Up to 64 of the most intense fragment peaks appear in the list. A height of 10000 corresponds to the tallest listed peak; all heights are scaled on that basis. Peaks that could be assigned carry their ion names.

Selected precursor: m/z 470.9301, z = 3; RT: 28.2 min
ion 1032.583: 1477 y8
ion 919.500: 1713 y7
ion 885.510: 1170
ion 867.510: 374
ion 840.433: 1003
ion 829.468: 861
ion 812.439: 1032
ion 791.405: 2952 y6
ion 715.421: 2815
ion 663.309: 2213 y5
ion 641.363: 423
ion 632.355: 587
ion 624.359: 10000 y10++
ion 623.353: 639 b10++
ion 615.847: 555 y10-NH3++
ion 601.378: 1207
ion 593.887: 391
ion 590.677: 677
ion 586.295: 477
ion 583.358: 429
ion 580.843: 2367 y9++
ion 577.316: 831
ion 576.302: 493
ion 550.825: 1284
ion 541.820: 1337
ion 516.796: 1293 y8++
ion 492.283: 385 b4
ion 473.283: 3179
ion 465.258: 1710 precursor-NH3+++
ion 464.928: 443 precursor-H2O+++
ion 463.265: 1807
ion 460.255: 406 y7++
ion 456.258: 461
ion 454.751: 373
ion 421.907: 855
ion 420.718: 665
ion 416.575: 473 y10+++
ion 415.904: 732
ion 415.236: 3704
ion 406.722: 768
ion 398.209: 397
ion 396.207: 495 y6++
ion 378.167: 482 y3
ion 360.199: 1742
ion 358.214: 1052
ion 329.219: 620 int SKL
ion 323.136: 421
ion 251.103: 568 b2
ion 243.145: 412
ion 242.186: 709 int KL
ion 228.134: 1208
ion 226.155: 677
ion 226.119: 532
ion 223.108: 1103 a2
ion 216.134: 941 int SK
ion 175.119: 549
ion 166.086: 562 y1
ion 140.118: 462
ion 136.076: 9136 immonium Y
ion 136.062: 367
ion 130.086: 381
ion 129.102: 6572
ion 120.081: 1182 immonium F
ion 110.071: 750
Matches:
* YSKLKKERPDF, probability 99%
Mods: none
Elemental formula: C65H103N17O18
Error: +1.3 ppm
Intensity explained: 49%
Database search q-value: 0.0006
From protein: Cytochrome c oxidase subunit NDUFA4 (NDUFA4, O00483)
Residues: 71-81
Organism: Homo sapiens
Observed mass: 1409.768 Da

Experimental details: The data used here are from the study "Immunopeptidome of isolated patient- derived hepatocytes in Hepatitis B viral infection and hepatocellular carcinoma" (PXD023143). Origin (species): Homo sapiens. Conditions of this sample: extract: HLA-I bound peptides (immunoprecipitation). Which protease was used? None; the peptides were measured undigested. Instrument: Orbitrap Fusion Lumos; fragmentation: HCD.